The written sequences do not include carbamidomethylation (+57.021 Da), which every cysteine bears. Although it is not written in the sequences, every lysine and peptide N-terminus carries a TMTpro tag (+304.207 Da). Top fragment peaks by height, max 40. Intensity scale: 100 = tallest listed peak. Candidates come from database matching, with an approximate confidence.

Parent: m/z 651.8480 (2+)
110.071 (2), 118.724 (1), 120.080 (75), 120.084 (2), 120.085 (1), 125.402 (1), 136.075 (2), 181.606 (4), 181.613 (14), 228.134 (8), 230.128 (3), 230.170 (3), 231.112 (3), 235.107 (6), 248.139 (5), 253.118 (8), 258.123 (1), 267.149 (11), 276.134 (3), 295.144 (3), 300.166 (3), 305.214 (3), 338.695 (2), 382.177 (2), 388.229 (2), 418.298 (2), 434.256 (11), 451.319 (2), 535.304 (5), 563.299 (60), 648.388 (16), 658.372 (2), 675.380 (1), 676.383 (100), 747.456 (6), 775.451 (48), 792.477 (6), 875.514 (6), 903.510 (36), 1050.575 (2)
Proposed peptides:
1. EEIVQFFS (very high)
Modifications: only the fixed ones; Molecular formula: C55[13C]7H92N10[15N]2O18; Theoretical neutral mass: 1301.6828 Da; Mass error: -1.0 ppm; Matched intensity: 88%; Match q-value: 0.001; Cleavage: one end was not made by the enzyme; Order not shown by the fragments: F7-S8
Labelled peaks:
110.071 2 unassigned
118.724 1 unassigned
120.080 75 immonium F
120.084 2 unassigned
120.085 1 unassigned
125.402 1 unassigned
136.075 2 unassigned
181.606 4 unassigned
181.613 14 unassigned
228.134 8 internal VQ
230.128 3 unassigned
230.170 3 unassigned
231.112 3 unassigned
235.107 6 y2-H2O
248.139 5 internal QF-CO
253.118 8 y2
258.123 1 unassigned
267.149 11 internal FF-CO
276.134 3 internal QF
295.144 3 internal FF
300.166 3 unassigned
305.214 3 cleaved tag
338.695 2 unassigned
382.177 2 y3-H2O
388.229 2 unassigned
418.298 2 unassigned
434.256 11 b1
451.319 2 unassigned
535.304 5 a2
563.299 60 b2
648.388 16 a3
658.372 2 b3-H2O
675.380 1 unassigned
676.383 100 b3
747.456 6 a4
775.451 48 b4
792.477 6 unassigned
875.514 6 a5
903.510 36 b5
1050.575 2 b6

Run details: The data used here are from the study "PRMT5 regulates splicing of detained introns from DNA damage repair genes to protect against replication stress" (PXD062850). The sample material stems from Homo sapiens. Sample details: material: Merkel cell carcinoma cells. Protease for the digest: trypsin. Acquired on Orbitrap Eclipse with HCD.